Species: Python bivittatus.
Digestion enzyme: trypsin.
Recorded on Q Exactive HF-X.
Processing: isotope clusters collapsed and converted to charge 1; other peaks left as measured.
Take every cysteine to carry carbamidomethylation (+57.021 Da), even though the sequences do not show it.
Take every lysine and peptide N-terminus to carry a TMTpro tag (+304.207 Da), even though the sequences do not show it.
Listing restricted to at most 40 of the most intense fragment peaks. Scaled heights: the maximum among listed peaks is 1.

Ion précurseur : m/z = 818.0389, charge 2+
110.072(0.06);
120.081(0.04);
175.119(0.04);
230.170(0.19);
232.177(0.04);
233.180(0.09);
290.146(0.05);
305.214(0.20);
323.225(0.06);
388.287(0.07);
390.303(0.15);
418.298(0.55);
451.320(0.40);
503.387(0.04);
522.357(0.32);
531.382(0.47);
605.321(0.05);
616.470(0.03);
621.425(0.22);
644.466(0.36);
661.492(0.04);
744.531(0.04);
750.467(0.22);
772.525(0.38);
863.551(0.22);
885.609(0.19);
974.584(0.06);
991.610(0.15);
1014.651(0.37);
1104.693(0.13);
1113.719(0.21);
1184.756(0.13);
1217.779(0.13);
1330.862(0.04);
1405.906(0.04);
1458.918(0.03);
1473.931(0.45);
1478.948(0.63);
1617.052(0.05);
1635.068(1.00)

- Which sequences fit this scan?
  * LLLQLEVAK | very strong

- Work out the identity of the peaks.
  451.320 is y1, 522.357 is y2, 621.425 is y3, 750.467 is y4, 863.551 is y5, 991.610 is y6, 1104.693 is y7, 1217.779 is y8, 418.298 is b1, 531.382 is b2, 644.466 is b3, 772.525 is b4, 885.609 is b5, 1014.651 is b6, 1113.719 is b7, 1184.756 is b8, 974.584 is y6-NH3, 390.303 is a1, 503.387 is a2, 616.470 is a3, 744.531 is a4, 1635.068 is precursor, 305.214 is cleaved tag